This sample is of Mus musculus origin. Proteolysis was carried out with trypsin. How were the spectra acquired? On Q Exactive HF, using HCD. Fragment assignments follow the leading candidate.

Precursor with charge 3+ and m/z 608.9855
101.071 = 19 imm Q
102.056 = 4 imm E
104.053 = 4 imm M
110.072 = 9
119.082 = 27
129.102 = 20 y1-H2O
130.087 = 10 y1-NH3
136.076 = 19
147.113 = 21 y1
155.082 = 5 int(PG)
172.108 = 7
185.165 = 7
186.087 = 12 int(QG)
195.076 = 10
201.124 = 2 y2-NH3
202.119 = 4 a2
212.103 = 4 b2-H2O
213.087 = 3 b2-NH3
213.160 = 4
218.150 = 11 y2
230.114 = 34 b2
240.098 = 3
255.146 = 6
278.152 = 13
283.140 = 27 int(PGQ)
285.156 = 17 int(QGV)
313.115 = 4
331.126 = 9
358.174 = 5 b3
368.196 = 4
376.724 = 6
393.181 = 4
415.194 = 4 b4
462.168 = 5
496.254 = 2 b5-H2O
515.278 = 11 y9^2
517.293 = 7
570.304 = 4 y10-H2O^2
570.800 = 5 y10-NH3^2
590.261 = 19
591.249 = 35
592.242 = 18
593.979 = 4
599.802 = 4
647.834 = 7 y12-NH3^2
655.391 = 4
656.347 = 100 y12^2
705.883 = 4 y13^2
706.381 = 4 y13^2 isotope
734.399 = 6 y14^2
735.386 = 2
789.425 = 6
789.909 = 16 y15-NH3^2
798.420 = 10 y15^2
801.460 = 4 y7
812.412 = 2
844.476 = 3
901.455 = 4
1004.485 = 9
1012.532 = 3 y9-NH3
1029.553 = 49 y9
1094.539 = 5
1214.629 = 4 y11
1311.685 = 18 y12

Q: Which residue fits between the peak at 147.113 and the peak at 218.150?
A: Gap of 71.037 observed, consistent with residue mass 71.037 for alanine (A).

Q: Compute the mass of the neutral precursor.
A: From (m/z − 1.00728) × 3 we get 1823.935 Da.

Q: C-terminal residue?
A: That is lysine (K).

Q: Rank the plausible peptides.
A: TQQGVPGQPMNLRAEAK 99%

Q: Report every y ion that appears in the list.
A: y1, y2, y7, y9, y11, y12, y13, y14 and y15.